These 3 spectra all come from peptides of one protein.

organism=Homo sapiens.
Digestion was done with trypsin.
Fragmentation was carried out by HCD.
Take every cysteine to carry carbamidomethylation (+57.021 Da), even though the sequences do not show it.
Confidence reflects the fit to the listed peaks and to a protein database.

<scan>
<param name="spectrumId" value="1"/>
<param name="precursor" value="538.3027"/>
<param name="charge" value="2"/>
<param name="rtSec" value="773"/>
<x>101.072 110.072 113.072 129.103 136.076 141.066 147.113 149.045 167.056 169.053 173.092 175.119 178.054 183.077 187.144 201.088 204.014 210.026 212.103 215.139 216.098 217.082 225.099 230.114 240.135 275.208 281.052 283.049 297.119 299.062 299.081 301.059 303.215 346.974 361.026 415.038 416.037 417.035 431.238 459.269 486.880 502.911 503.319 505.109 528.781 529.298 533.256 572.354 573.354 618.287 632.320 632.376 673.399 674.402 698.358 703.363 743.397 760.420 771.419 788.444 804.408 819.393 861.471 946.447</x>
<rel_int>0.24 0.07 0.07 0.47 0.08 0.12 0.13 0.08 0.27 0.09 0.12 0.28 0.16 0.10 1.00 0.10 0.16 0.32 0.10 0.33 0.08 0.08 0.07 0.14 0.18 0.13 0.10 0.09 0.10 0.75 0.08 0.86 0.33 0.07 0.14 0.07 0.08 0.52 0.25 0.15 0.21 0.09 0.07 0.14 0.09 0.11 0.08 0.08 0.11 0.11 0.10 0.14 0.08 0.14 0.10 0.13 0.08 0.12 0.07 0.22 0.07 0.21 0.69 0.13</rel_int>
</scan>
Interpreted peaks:
a2	187.144
y7	861.471
y1-H2O	129.103
b2	215.139
y7++	431.238
Imm-Q	101.072
y2	275.208
y1	147.113
y6	760.420
parent-H2O++	529.298
y6-NH3	743.397
y4	503.319
Best candidate: TLTQEVEKK
Probability: 0.99

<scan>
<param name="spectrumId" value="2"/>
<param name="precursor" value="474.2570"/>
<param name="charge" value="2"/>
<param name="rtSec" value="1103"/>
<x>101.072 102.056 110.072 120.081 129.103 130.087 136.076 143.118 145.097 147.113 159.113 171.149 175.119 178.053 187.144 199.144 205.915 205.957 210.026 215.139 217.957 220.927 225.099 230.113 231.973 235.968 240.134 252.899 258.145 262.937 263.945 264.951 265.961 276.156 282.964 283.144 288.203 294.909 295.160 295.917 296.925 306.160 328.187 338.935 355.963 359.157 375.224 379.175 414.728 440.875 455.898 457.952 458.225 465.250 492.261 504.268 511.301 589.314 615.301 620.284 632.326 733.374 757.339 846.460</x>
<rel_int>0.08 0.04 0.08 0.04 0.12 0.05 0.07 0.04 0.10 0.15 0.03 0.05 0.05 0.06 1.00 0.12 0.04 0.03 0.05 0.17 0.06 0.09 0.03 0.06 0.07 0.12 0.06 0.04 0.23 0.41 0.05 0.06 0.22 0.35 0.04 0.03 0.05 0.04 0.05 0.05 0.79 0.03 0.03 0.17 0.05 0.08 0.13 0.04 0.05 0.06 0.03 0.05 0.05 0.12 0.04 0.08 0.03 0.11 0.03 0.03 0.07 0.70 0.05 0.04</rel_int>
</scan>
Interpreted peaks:
a2	187.144
y6	733.374
y2	276.156
y2-H2O	258.145
b2	215.139
y1	147.113
y3	375.224
y1-H2O	129.103
parent-H2O++	465.250
int(TQE)	359.157
Imm-Q	101.072
y4	504.268
y5	632.326
int(TQ)	230.113
y7-H2O++	414.728
y1-NH3	130.087
int(TQEV)	458.225
y7	846.460
Imm-E	102.056
y5-NH3	615.301
Best candidate: TLTQEVEK
Probability: 0.99

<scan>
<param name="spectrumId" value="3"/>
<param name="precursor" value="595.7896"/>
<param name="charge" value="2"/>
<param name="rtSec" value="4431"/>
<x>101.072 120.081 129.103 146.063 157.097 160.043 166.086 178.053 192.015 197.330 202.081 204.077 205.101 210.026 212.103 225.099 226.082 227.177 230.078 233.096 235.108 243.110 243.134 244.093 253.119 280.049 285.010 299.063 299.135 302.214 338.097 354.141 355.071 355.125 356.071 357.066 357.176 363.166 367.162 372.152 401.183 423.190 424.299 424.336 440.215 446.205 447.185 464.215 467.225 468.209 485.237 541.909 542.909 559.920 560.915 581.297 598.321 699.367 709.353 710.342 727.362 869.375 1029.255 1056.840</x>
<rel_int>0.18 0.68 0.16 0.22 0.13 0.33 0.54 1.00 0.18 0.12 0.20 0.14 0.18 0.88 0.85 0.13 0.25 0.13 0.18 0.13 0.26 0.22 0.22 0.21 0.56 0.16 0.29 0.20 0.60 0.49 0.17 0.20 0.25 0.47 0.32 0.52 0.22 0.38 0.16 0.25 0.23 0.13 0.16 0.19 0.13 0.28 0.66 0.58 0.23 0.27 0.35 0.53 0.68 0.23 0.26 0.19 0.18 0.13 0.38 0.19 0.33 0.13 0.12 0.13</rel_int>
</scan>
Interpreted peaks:
Imm-F	120.081
y4-NH3	447.185
int(PNS)	299.135
y4	464.215
y2	253.119
y1	166.086
b3-NH3	355.125
b6-H2O	709.353
b4	485.237
b6	727.362
y4-H2O	446.205
b4-NH3	468.209
y2-H2O	235.108
b3	372.152
b2-NH3	226.082
b4-H2O	467.225
int(NEL)	357.176
b2	243.110
b3-H2O	354.141
b6-NH3	710.342
b5-NH3	581.297
b5	598.321
a1	101.072
y3	367.162
a6	699.367
b2-H2O	225.099
Best candidate: QNELLEPNSF
Probability: 0.99

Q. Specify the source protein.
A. ETS-related transcription factor Elf-1 (ELF1, P32519).

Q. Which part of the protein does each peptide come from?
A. TLTQEVEK (564-571), TLTQEVEKK (564-572), QNELLEPNSF (610-619).

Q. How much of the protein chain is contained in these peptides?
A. Covered: 19 of 619 residues = 3%.